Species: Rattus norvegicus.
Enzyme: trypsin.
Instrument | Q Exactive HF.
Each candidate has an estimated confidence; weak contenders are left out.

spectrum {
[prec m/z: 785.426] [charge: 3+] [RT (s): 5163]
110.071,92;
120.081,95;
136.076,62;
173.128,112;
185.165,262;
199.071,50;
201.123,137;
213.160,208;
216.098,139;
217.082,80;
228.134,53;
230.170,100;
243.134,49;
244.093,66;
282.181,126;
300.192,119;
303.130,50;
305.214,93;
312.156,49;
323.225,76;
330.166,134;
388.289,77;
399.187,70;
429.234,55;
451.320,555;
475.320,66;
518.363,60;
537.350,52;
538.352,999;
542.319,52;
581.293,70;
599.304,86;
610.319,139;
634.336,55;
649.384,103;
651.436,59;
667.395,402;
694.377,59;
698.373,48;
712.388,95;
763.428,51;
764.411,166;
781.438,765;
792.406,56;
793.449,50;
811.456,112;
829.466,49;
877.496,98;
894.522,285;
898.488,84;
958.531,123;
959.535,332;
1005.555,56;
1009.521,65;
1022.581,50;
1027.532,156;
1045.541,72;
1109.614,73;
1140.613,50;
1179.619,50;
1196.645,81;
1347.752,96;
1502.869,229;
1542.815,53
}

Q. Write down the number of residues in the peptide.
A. 19 residues long.

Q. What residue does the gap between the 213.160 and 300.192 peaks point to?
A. The distance between the peaks is 87.032, which fits the residue mass of serine (S), 87.032.

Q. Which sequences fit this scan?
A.
- VLSLETSVSELSSQLNESK(+304.21), probability 0.99

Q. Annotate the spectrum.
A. 173.13 = int. LS-28, 185.17 = a2, 199.07 = int. SE-18, 201.12 = int. LS, 213.16 = b2, 216.10 = int. SQ, 217.08 = int. SE, 228.13 = int. LN, 243.13 = int. LE, 244.09 = int. NE, 282.18 = b3-18, 300.19 = b3, 303.13 = int. SSQ, 305.21 = whole tag, 312.16 = int. SLE-18, 330.17 = int. SLE, 429.23 = int. VSEL, 451.32 = y1, 538.35 = y2, 542.32 = b5, 649.38 = y3-18, 667.40 = y3, 712.39 = b7-18, 763.43 = y4-18, 764.41 = y4-17, 781.44 = y4, 811.46 = b8-18, 829.47 = b8, 877.50 = y5-17, 894.52 = y5, 898.49 = b9-18, 1005.56 = y6-17, 1022.58 = y6, 1027.53 = b10-18, 1045.54 = b10, 1109.61 = y7, 1140.61 = b11-18, 1179.62 = y8-17, 1196.65 = y8

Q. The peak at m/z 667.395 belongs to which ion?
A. Ion: y3. m/z: 667.395. Corresponds to the last 3 residues (ESK), charge 1+.

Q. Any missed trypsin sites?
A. No, none.